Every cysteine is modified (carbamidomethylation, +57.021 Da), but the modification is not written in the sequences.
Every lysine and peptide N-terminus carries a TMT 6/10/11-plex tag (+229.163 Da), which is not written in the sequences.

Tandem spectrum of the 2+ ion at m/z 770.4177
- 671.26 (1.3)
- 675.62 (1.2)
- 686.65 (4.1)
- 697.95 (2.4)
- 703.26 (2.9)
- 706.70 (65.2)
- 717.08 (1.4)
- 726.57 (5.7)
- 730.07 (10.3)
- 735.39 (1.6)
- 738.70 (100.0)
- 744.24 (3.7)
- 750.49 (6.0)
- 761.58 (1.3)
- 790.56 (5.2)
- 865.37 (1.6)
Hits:
1) M[+15.9949]NALDLNM[+15.9949]K (90%)
Mass error: +0.4 ppm
Matched intensity: 5%
Cleavages seen: 1 of 8
Order not fixed by the main ion series: M1-D5, L6-K9
Ions assigned: y4 750.49, b5 790.56

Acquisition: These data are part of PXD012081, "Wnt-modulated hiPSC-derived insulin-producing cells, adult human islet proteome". The origin of the sample is Homo sapiens. The sample: run type: fraction series; material: hiPSC-derived pancreatic endocrine cells and adult pancreatic islets (mixed in TMT pool); extract: basic pH reversed-phase peptide fraction. Proteolysis was carried out with trypsin. Instrument = Orbitrap Fusion; fragmentation = CID. Fragment masses are of low resolution, good to about 0.5 m/z.